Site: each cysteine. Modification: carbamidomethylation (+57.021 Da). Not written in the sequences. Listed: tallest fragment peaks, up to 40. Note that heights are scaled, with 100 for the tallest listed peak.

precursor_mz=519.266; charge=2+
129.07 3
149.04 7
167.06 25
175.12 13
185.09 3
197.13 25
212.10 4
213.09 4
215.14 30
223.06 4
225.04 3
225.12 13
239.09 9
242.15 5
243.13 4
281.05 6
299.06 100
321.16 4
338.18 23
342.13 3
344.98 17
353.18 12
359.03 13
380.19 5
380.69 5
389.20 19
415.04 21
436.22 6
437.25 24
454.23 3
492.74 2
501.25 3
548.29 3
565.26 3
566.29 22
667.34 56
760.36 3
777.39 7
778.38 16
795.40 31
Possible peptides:
#1 Q[Deamidated]LQTEVYR 99%
Monoisotopic mass: 1036.5189 Da; Explained intensity: 50%; Organism: Homo sapiens; Order not fixed by the main ion series: Q1-L2
Assigned peaks:
129.07 3 ?
149.04 7 ?
167.06 25 ?
175.12 13 y1
185.09 3 ?
197.13 25 ?
212.10 4 ?
213.09 4 ?
215.14 30 a2
223.06 4 ?
225.04 3 ?
225.12 13 b2-H2O
239.09 9 ?
242.15 5 internal LQ
243.13 4 b2
281.05 6 ?
299.06 100 ?
321.16 4 y2-NH3
338.18 23 y2
342.13 3 ?
344.98 17 ?
353.18 12 b3-H2O
359.03 13 ?
380.19 5 ?
380.69 5 ?
389.20 19 y6-H2O^2
415.04 21 ?
436.22 6 ?
437.25 24 y3
454.23 3 b4-H2O
492.74 2 ?
501.25 3 ?
548.29 3 ?
565.26 3 ?
566.29 22 y4
667.34 56 y5
760.36 3 ?
777.39 7 y6-H2O
778.38 16 y6-NH3
795.40 31 y6

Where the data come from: Species of origin: Homo sapiens. Note that fragmentation was by HCD.